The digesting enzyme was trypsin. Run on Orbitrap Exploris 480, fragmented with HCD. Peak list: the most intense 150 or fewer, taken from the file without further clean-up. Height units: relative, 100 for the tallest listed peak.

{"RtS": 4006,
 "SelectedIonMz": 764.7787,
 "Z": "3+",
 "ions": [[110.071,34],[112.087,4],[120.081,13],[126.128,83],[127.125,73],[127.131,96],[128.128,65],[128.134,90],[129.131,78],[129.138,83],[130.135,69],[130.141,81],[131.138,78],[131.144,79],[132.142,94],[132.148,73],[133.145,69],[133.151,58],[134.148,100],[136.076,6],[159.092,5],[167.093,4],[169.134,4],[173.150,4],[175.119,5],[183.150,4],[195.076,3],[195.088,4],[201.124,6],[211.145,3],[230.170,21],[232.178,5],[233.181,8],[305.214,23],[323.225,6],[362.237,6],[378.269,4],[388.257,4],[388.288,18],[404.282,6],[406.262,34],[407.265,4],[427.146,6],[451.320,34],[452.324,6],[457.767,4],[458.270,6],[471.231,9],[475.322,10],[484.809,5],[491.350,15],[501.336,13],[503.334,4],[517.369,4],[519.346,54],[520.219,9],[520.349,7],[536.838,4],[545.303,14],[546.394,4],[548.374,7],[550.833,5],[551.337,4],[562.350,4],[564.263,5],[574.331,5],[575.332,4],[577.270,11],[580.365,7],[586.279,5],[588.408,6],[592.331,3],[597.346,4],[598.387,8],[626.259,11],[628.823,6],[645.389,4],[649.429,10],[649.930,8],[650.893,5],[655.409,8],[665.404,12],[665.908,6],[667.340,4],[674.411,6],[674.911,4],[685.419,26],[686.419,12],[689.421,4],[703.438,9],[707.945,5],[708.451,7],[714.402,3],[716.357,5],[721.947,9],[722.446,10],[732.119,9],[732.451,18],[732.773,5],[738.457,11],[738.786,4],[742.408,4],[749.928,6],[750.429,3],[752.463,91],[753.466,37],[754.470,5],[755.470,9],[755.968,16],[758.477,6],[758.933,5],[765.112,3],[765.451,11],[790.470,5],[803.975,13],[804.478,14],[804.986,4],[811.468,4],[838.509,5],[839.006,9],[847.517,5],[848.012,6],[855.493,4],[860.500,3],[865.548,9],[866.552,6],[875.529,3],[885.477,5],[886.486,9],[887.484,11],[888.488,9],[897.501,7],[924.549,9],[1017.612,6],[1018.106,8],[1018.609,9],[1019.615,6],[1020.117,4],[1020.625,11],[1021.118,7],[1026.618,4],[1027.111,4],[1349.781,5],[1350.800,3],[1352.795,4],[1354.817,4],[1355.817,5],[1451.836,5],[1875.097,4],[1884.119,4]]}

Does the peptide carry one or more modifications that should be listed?
Yes. Mods: a TMTpro tag on the N-terminus, phosphorylation on S4, a TMTpro tag on K7 and a TMTpro tag on K12.

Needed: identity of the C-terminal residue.
It is lysine (K).

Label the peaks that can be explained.
y1 +K[+304.2071] = 451.32; y2 +F = 598.39; y3 +G = 655.41; y4 +P = 752.46; y5 +L = 865.55; y6^2 +K[+304.2071] = 649.43; y8^2 +PD = 755.47; b1 +[+304.2071]-T = 406.26; b2 +L = 519.35; y10-H3PO4^2 = 838.51; b2-H2O = 501.34; b4-H3PO4 = 685.42; b6-H3PO4 = 897.50; b7-H3PO4^2 = 665.40; b8-H3PO4^2 = 721.95; a1 = 378.27; a2 = 491.35; a3 = 588.41; precursor-H3PO4^3 = 732.12; LP-CO internal = 183.15; LP internal = 211.15; K[+304.2071]L internal = 546.39; PDK[+304.2071] internal = 645.39; PDK[+304.2071]L internal = 758.48; imm. F = 120.08; tag ion = 305.21; reporter = 126.13; reporter = 127.13; reporter = 127.13; reporter = 128.13; reporter = 128.13; reporter = 129.13; reporter = 129.14; reporter = 130.14; reporter = 130.14; reporter = 131.14; reporter = 131.14; reporter = 132.14; reporter = 132.15; reporter = 133.15; reporter = 133.15; reporter = 134.15; b1 iso1 = 407.27; y1 iso1 = 452.32; b2 iso1 = 520.35; y6^2 iso1 = 649.93; b7-H3PO4^2 iso1 = 665.91; b4-H3PO4 iso1 = 686.42; b8-H3PO4^2 iso1 = 722.45; precursor-H3PO4^3 iso1 = 732.45; y4 iso1 = 753.47; y4 iso2 = 754.47; y8^2 iso1 = 755.97; y10-H3PO4^2 iso1 = 839.01; y5 iso1 = 866.55

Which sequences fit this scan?
[+304.2071]-TLPS[+79.9663]PDK[+304.2071]LPGFK[+304.2071] (high)

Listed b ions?
b1 and b2.

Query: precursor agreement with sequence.
The expected m/z is 764.7777, making the error +1.3 ppm.